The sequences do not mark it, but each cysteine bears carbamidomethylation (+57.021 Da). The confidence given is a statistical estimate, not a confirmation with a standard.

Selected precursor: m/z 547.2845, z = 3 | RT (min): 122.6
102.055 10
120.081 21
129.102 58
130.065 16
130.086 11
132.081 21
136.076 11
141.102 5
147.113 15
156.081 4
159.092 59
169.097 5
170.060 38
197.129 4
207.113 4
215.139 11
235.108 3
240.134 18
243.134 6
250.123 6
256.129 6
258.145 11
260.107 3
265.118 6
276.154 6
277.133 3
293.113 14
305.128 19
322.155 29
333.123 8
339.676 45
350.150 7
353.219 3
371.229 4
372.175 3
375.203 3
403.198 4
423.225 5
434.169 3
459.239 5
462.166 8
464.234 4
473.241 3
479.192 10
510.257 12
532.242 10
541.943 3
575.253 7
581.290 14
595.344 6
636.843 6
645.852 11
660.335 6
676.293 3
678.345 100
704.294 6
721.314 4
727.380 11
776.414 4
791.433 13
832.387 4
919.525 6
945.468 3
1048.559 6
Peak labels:
147.11	y1 +K
276.15	y2 +E
423.23	y3 +F
510.26	y4 +S
581.29	y5 +A
678.35	y6 +P
339.68	y6++
791.43	y7 +I
919.53	y8 +K
1048.56	y9 +E
645.85	y11++ +EI
727.38	y12++ +Y
350.15	b2 +WY
479.19	b3 +E
721.31	b5 +IE
129.10	y1-H2O
130.09	y1-NH3
258.15	y2-H2O
660.34	y6-H2O
636.84	y11-H2O++
832.39	b6-NH3
945.47	b7-NH3
473.24	b7-NH3++
322.16	a2
141.10	int(PA-CO)
169.10	int(PA)
207.11	int(SF-CO)
215.14	int(EI-CO)
235.11	int(SF)
243.13	int(EI)
256.13	int(PAS)
265.12	int(YE-CO)
293.11	int(YE)
353.22	int(IEK-H2O)
371.23	int(IEK)
372.18	int(EIE)
403.20	int(PASF)
532.24	int(PASFE)
102.06	imm(E)
120.08	imm(F)
136.08	imm(Y)
159.09	imm(W)
Possible identities:
1. WYEIEKIPASFEK | 0.99
Formula: C79H114N16O22
Theoretical neutral mass: 1638.8294 Da
Matched intensity: 75%
Bond coverage: 12 of 12
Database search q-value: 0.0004
Taxon: Mus musculus

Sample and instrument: Sampled organism(s): Mus musculus. Recorded for this sample: material: cerebrospinal fluid; time: adult. Proteolytic enzyme: trypsin. The peptide ions were fragmented by HCD; the mass spectrometer was Q Exactive.